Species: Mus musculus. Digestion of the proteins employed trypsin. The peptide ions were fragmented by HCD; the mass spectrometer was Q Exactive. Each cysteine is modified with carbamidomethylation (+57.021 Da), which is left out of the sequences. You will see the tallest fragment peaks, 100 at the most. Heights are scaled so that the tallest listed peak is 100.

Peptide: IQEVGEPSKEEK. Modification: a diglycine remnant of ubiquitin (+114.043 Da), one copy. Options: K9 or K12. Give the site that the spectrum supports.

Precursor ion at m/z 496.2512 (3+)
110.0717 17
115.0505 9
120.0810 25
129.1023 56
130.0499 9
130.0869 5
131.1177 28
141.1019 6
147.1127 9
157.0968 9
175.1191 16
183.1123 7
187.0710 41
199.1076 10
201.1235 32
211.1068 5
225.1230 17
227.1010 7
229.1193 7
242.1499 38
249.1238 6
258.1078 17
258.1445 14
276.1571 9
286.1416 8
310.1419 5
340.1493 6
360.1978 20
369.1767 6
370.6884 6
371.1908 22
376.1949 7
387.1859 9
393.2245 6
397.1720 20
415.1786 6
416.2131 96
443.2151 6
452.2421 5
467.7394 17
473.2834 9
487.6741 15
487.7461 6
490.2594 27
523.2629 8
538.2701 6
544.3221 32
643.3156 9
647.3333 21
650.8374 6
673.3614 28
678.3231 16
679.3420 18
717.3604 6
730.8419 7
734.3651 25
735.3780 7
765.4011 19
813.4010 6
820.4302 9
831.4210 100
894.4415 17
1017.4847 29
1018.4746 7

The site is K9, that is, IQEVGEPSK[GG]EEK. What is seen for y1 at 147.1127 and y2 at 276.1571 fits K9 and does not fit K12.

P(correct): 99%
Annotation:
129.1023  y1-H2O
130.0869  y1-NH3
147.1127  y1
225.1230  b2-NH3
242.1499  b2
258.1445  y2-H2O
276.1571  y2
286.1416  internal EVG
371.1908  b3
387.1859  y3-H2O
415.1786  internal EVGE
416.2131  y6(2+)
647.3333  y4
678.3231  y11-H2O(2+)
734.3651  y5
831.4210  y6
1017.4847  y8